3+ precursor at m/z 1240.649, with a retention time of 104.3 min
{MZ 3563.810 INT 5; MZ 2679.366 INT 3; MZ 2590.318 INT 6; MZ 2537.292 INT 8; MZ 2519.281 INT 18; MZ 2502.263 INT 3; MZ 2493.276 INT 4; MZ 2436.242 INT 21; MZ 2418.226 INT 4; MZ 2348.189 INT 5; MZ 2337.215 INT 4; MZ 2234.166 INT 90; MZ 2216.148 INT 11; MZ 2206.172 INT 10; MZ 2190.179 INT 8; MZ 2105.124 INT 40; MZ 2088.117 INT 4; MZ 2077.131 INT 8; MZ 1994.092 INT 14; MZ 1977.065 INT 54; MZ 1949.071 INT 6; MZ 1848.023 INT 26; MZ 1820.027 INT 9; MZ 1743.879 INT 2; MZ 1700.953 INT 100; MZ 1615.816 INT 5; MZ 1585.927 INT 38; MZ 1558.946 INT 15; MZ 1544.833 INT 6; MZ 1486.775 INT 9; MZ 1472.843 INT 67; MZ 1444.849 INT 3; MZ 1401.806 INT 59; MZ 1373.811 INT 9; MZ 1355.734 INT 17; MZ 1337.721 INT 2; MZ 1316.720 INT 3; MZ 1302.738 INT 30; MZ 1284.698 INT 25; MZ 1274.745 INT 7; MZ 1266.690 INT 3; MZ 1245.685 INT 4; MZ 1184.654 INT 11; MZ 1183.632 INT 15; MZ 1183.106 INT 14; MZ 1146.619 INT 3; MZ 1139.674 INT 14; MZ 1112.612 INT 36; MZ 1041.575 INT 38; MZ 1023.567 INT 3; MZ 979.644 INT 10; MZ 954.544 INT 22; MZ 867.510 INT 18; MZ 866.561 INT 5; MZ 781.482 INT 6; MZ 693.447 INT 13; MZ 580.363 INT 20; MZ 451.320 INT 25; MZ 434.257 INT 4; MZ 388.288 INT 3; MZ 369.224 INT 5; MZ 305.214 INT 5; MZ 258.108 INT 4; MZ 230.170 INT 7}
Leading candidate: [+304.2071]-EK[+304.2071]LC[+57.0215]YVALDFEQEMATAASSSSLEK[+304.2071], probability 99%
Explained intensity: 88%; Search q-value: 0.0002; Order not shown by the fragments: none
Fragment annotation: 1700.953 b9; 2234.166 b13; 1472.843 b7; 1401.806 b6; 1977.065 b11; 2105.124 b12; 1041.575 y7; 1585.927 b8; 1112.612 y8; 1302.738 b5; 1848.023 b10; 451.320 y1; 1284.698 y10; 954.544 y6; 2436.242 b15; 580.363 y2; 2519.281 b16-H2O; 867.510 y5; 1355.734 y11; 1139.674 b4; 1183.106 b14(2+); 693.447 y3; 2216.148 b13-H2O; 2206.172 a13; 979.644 b3; 1486.775 y12; 1820.027 a10; 1373.811 a6; 2077.131 a12; 2537.292 b16; 1274.745 a5; 2590.318 b17-H2O; 1949.071 a11; 866.561 b2; 2348.189 b14-NH3; 1615.816 y13; 305.214 tag ion; 434.257 b1; 258.108 EQ internal; 1266.690 y10-H2O; 2679.366 b18; 1023.567 y7-H2O; 1444.849 a7; 1337.721 y11-H2O; 1743.879 y14

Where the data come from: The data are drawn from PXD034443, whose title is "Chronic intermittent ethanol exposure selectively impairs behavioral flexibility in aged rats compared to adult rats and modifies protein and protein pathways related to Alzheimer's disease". The specimen is from Rattus norvegicus. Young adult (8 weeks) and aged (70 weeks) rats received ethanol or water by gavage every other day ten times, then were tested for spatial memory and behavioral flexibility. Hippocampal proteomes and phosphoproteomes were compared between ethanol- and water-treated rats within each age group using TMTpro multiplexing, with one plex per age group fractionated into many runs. The sample: material: hippocampus; time: young adult (8 weeks old at start); tmt mix: ethanol gavage and water gavage rats; fraction: 3. Cleaved with trypsin. Run on Q Exactive HF.